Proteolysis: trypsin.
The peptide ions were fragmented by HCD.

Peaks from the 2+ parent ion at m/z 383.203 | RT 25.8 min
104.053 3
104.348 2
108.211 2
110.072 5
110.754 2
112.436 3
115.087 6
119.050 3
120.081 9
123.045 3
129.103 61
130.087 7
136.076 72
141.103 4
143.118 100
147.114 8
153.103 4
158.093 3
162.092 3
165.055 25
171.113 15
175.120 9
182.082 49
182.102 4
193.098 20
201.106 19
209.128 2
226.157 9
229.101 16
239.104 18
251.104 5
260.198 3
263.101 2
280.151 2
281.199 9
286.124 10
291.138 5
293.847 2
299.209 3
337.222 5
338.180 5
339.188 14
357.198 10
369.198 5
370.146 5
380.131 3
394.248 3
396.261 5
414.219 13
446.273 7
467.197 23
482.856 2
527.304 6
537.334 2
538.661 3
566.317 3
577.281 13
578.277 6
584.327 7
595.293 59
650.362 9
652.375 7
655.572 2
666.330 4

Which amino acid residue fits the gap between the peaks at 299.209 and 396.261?
Taking the difference yields 97.052, in agreement with proline (P), residue mass 97.053.

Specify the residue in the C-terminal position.
Y, that is, tyrosine.

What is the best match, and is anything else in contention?
1. GLKPMGY | 0.95

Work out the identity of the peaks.
182.082 y1, 239.104 y2, 370.146 y3, 467.197 y4, 595.293 y5, 171.113 b2, 299.209 b3, 396.261 b4, 527.304 b5, 584.327 b6, 153.103 b2-H2O, 281.199 b3-H2O, 566.317 b6-H2O, 143.118 a2, 201.106 int PM-CO, 226.157 int KP, 229.101 int PM, 286.124 int PMG, 357.198 int KPM, 414.219 int KPMG, 104.053 Imm-M, 136.076 Imm-Y

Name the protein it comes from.
Mitochondrial import inner membrane translocase subunit TIM23 (TIM23, P32897), residues 194 to 200.

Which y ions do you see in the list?
y1, y2, y3, y4 and y5.

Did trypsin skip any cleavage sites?
Missed sites: 0.